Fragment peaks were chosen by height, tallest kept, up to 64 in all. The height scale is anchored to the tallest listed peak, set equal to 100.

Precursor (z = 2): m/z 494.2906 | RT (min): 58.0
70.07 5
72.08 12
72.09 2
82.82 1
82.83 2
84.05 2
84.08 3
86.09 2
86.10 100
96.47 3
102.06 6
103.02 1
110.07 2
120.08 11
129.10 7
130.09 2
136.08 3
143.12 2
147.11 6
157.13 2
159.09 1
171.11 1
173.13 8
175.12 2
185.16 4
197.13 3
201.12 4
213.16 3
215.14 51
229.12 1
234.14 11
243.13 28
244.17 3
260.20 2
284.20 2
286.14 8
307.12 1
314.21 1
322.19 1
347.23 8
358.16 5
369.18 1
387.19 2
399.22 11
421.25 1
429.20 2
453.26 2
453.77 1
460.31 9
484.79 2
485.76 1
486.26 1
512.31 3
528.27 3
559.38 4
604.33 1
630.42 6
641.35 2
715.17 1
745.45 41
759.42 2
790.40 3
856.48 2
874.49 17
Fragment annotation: y1 +K = 147.11 | y2 +S = 234.14 | y3 +I = 347.23 | y4 +L = 460.31 | y5 +V = 559.38 | y6 +A = 630.42 | y7 +D = 745.45 | y8 +E = 874.49 | b2 +LE = 243.13 | b3 +D = 358.16 | b4 +A = 429.20 | b5 +V = 528.27 | b6 +L = 641.35 | y1-H2O = 129.10 | y1-NH3 = 130.09 | y8-H2O = 856.48 | a2 = 215.14 | internal-AV-CO = 143.12 | internal-AV = 171.11 | internal-IS-CO = 173.13 | internal-VL-CO = 185.16 | internal-IS = 201.12 | internal-VL = 213.16 | internal-AVL = 284.20 | internal-DAV = 286.14 | internal-DAVL = 399.22 | imm(V) = 72.08 | imm(E-H2O) = 84.05 | imm(K-NH3) = 84.08 | imm(L/I) = 86.10 | imm(E) = 102.06
Ranked matches:
1) LEDAVLISK 99%
Mass error: +1.9 ppm
Share of listed intensity explained: 84%
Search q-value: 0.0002
From protein: Cyp-31A3 (WBGene00101285, A0A2A6BYF7)
Taxon: Pristionchus pacificus
Order not shown by the fragments: none

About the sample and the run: The study covers Caenorhabditis briggsae and Pristionchus pacificus. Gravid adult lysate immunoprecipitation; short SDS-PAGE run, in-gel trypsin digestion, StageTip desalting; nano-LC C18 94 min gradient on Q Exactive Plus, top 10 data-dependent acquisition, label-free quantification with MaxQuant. The sample: material: whole animals (gravid adults); genotype: wild type; treatment: IgG control (rabbit IgG); time: adult; extract: immunoprecipitation. The digest was prepared with trypsin. Which instrument and fragmentation? Q Exactive Plus and HCD.